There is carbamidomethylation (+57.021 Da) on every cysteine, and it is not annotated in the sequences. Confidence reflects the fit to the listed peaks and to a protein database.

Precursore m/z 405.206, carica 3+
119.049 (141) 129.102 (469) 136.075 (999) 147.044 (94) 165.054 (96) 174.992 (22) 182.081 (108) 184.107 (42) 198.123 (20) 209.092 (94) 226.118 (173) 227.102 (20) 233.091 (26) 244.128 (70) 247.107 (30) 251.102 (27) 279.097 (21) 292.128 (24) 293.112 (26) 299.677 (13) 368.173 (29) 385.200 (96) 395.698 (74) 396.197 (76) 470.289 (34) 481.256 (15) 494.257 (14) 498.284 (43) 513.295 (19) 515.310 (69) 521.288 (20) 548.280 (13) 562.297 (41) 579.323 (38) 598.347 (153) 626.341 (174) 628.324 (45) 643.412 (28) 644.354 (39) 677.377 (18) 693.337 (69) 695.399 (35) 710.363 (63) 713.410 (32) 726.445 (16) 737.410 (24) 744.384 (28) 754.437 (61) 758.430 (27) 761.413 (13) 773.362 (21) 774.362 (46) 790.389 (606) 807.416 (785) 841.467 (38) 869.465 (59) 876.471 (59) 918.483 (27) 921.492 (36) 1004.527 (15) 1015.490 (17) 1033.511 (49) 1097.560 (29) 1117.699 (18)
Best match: YDKPMRIQY, probability 0.99
Share of listed intensity explained: 61%; Bond coverage: 6 of 8; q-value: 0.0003; Measured neutral mass: 1212.596 Da; Stretches of unproven order: Y1-D2, I7-Q8
Fragment assignments:
imm Y: 136.08
y1: 182.08
int. DK: 244.13
a2: 251.10
b2: 279.10
y2-H2O: 292.13
y2-NH3: 293.11
int. PMR: 385.20
y6-NH3²⁺: 395.70
b6²⁺: 396.20
int. PMRI: 498.28
int. KPMR: 513.30
y4-NH3: 562.30
y4: 579.32
int. PMRIQ: 626.34
y5-NH3: 693.34
y5: 710.36
b6-NH3: 774.36
y6-NH3: 790.39
y6: 807.42
y7-NH3: 918.48
y8-NH3: 1033.51

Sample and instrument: Recorded for this sample: organism: Homo sapiens infected with Mycobacterium bovis BCG; strain: THP-1; material: macrophage-like cells (PMA-differentiated); treatment: infection with BCG-GFP; extract: HLA class I-bound peptides (W6/32 immunoprecipitation); fraction: pooled odd HPLC fractions. These peptides were analyzed without prior protease digestion. Tandem mass spectra were obtained on Orbitrap Fusion Lumos.